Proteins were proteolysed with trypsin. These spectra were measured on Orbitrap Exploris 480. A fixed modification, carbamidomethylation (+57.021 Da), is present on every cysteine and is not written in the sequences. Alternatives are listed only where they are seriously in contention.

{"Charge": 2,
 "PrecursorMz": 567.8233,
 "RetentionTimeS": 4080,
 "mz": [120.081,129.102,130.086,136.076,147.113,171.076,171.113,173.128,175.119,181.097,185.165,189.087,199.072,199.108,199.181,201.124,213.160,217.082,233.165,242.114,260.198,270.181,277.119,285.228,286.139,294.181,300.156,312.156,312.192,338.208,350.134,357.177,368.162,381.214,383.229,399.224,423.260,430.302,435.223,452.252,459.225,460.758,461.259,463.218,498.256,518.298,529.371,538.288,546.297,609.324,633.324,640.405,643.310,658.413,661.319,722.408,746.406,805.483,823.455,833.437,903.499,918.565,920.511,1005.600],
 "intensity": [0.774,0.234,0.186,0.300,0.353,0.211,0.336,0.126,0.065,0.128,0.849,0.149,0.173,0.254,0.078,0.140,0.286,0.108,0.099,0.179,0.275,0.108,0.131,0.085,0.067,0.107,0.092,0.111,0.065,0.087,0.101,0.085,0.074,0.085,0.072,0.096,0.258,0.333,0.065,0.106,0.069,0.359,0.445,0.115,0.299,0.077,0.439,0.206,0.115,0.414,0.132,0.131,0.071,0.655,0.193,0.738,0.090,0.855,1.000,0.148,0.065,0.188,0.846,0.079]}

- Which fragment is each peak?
  147.11	y1
260.20	y2
430.30	y4
529.37	y5
658.41	y6
805.48	y7
918.57	y8
1005.60	y9
217.08	b2
129.10	y1-H2O
130.09	y1-NH3
640.41	y6-H2O
199.07	b2-H2O
312.16	b3-H2O
459.23	b4-H2O
189.09	a2
270.18	VGL internal
286.14	EVG internal
399.22	EVGL internal
120.08	F immonium

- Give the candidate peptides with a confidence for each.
  ESLFEVGLIK
Estimated confidence: near certain

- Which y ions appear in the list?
  y1, y2, y4, y5, y6, y7, y8 and y9.